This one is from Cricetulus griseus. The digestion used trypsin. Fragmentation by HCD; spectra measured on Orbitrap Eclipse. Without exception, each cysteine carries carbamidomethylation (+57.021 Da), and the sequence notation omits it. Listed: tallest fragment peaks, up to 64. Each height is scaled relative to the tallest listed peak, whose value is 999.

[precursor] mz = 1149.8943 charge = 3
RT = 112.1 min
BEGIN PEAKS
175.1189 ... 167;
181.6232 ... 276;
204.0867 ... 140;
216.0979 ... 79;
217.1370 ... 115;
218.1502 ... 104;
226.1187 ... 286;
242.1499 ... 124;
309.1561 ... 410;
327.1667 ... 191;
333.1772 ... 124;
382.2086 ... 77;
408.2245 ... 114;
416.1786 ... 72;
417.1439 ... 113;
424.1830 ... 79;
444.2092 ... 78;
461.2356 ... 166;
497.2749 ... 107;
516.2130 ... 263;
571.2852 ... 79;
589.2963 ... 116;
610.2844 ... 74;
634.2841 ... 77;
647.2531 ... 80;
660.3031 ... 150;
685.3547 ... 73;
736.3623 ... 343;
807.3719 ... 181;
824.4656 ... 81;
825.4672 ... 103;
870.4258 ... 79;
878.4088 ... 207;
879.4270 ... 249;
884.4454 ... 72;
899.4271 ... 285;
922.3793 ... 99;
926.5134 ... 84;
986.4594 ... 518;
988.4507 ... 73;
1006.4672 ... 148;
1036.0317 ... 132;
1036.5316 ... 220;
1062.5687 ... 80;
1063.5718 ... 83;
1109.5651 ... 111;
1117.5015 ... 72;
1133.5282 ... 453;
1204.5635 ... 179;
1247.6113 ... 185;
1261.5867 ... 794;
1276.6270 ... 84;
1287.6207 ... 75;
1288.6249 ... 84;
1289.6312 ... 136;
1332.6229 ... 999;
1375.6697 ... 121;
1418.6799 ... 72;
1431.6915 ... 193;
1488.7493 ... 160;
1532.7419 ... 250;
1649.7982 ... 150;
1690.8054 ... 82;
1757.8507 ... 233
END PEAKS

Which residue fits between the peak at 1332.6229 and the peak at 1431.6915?
Measured gap 99.0686 versus residue mass 99.0684: a match to valine (V).

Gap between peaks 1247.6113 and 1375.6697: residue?
A residue mass of 128.0586, that of glutamine (Q), matches the observed gap of 128.0584.

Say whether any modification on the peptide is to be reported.
None.

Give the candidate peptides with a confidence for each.
1) MISQEAFAQQLQLSDPQTVAGAFSYFQQDAK [99%]

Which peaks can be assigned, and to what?
y12+ 1332.6229, y11+ 1261.5867, y8+ 986.4594, y9+ 1133.5282, PQT-H2O internal 309.1561, y6+ 736.3623, PQ internal 226.1187, y7+ 899.4271, y14+ 1532.7419, y16++ 879.4270, y16+ 1757.8507, b8+ 878.4088, y13+ 1431.6915, PQT internal 327.1667, b11+ 1247.6113, b7+ 807.3719, y10+ 1204.5635, y4+ 461.2356, b13+ 1488.7493, b6+ 660.3031, y30-H2O++ 1649.7982, b9+ 1006.4672, QL internal 242.1499, y3+ 333.1772, b12+ 1375.6697, y5+ 589.2963, a2+ 217.1370, PQTVA internal 497.2749, y2+ 218.1502, y23-H2O++ 1276.6270, b15+ 1690.8054, y16-H2O++ 870.4258, y5-H2O+ 571.2852, SQ internal 216.0979, y4-NH3+ 444.2092, b9-H2O+ 988.4507, SQEA internal 416.1786, b10-NH3+ 1117.5015

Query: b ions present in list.
b6, b7, b8, b9, b11, b12, b13 and b15.

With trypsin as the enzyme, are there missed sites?
No, none.